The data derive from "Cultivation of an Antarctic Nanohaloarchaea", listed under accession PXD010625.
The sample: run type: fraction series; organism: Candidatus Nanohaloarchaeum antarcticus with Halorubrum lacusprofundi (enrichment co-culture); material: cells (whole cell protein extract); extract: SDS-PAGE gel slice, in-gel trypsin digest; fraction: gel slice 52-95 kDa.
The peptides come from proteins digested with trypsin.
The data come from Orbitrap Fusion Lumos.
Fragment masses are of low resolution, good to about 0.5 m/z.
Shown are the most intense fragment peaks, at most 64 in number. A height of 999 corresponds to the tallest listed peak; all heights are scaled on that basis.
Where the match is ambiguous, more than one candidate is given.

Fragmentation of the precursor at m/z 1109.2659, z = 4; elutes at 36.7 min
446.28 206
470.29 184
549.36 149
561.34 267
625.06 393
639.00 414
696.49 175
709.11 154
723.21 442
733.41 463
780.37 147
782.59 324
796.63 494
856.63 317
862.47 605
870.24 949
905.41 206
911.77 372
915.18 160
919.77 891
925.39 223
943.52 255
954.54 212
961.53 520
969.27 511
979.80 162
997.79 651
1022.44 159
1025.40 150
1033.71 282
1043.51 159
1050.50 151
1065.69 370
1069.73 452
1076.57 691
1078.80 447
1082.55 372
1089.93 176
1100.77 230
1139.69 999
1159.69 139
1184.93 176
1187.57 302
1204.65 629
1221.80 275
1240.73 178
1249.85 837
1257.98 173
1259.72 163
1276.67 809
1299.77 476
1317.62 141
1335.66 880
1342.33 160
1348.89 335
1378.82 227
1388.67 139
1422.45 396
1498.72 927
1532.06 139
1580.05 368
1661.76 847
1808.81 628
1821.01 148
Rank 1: LLGQHFEEQGHPAFFVVGYPDEKFYYMQDVEGDDIASR
Confidence in the match: secure, 99%
Alternative assignments: n/a
PTMs: none
Elemental formula: C203H285N49O62S
Mass error: -0.7 ppm
Intensity explained: 72%
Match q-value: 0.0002
Observed mass: 4433.034 Da
Marked peaks: y19^2 or b10 = 1139.69, b15^2 = 870.24, y13 = 1498.72, b16^2 = 919.77, y12 = 1335.66, y14 = 1661.76, b22^2 or y21^2 = 1249.85, b11 = 1276.67, y10 = 1076.57, b18^2 or y25^3 = 997.79, y11 = 1204.65, y15 = 1808.81, y8 = 862.47, y9 = 961.53, b17^2 or y16^2 = 969.27, b14^2 = 796.63, y7 = 733.41, b13^2 = 723.21, b11^2 = 639.00, y24^2 = 1422.45, b9 = 1082.55, y27^2 = 1580.05, y23^2 = 1348.89, y17^2 = 1033.71, y5 = 561.34, y9-18 = 943.52, b24^3 = 925.39, b8 = 954.54, y4 = 446.28, b22-18^2 or y21-18^2 = 1240.73, b6 = 696.49, b11-17 = 1259.72, b25^3 = 979.80, b5 = 549.36, b16-17 = 1821.01, y12-18 = 1317.62